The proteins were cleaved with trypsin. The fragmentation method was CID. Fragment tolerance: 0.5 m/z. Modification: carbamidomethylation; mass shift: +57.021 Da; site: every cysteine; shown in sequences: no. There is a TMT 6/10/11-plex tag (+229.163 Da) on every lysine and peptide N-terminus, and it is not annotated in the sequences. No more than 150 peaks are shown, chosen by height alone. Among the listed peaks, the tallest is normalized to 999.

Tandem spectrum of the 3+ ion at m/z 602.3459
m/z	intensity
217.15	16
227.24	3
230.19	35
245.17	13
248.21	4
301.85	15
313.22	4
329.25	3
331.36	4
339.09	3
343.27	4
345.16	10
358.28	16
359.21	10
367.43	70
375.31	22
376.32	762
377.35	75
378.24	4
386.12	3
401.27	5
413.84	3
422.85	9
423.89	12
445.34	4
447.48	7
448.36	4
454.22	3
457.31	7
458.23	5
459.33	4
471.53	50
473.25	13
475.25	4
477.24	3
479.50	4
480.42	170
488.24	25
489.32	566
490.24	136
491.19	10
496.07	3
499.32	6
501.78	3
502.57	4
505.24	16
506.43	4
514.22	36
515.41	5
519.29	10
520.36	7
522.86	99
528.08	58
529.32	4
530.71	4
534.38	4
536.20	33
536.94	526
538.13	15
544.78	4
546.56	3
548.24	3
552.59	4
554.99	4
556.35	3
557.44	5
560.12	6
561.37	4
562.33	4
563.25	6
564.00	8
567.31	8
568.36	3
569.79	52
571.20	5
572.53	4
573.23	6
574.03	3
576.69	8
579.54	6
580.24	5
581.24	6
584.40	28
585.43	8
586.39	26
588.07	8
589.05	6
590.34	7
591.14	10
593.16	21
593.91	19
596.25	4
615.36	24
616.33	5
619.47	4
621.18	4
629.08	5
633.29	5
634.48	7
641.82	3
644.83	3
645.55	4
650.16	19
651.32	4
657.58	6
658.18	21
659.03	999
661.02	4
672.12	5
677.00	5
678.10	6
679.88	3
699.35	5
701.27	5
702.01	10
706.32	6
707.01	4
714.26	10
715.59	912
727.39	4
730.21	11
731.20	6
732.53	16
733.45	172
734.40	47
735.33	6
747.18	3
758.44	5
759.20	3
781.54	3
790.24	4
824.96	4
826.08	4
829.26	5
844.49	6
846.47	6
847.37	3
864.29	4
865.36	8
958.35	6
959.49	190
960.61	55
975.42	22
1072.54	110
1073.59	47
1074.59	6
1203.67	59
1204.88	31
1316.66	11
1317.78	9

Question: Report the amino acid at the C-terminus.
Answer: It is lysine (K).

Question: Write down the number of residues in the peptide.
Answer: Residues: 11.

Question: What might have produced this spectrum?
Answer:
- M(ox)IENLLDLNQK, high

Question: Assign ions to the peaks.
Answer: y1 at 376.32, y6^2 or b6^2 at 480.42, y7^2 at 536.94, y9^2 at 658.18, b10^2 at 715.59, b4 at 733.45, b4 isotope at 734.40, y6 or b6 at 959.49, y7 at 1072.54, y7 isotope at 1073.59

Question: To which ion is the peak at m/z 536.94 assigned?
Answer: m/z: 536.94 | Ion: y7^2 | Description: the last 7 residues (LLDLNQK), charge 2+

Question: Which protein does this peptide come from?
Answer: Isoform 3 of Bridge-like lipid transfer protein family member 2 (BLTP2, Q14667-3), residues 1 to 11.

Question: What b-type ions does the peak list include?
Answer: b4 and b10.

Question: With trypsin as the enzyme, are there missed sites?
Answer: None.